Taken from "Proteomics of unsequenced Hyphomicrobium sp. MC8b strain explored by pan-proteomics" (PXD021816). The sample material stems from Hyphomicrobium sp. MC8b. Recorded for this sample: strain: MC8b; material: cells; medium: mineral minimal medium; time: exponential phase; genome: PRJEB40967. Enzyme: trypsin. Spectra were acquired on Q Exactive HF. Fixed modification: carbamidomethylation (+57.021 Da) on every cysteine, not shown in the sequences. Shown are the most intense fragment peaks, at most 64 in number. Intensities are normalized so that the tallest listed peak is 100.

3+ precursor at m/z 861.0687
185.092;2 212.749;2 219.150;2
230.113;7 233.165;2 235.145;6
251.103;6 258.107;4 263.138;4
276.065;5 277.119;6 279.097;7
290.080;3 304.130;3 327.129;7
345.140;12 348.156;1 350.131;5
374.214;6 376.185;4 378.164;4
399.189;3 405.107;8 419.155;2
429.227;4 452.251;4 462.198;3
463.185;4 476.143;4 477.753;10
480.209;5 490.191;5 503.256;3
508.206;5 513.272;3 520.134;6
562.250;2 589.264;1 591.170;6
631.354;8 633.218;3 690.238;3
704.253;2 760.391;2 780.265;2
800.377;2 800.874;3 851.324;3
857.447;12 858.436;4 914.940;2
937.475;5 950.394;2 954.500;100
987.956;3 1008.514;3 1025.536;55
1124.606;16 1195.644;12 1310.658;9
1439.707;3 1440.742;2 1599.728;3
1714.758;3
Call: SAADYVFLDCEDAVAPPEKEQAR - near certain, 99%
Precursor mass error: +1.6 ppm | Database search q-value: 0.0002 | Measured neutral mass: 2580.184 Da | Stretches of unproven order: S1-A3, F7-L8, Q21-R23
Fragment annotation:
b3 230.113
internal YV-CO 235.145
internal DY-CO 251.103
internal EQ 258.107
internal YV 263.138
internal DC 276.065
internal DY 279.097
internal CE 290.080
b4-H2O 327.129
b4 345.140
internal ADY 350.131
y3 374.214
internal FLD 376.185
internal DYV 378.164
internal DCE 405.107
y7++ 429.227
internal PPEK 452.251
internal CEDA 476.143
y8++ 477.753
a5 480.209
b5-H2O 490.191
y4 503.256
b5 508.206
y9++ 513.272
internal DCED 520.134
b6-H2O 589.264
y5 631.354
y6 760.391
y14++ 800.377
y14++ iso1 800.874
y7 857.447
y8-NH3 937.475
y8 954.500
y17++ 987.956
y9-NH3 1008.514
y9 1025.536
y10 1124.606
y11 1195.644
y12 1310.658
y13 1439.707
y14 1599.728
y15 1714.758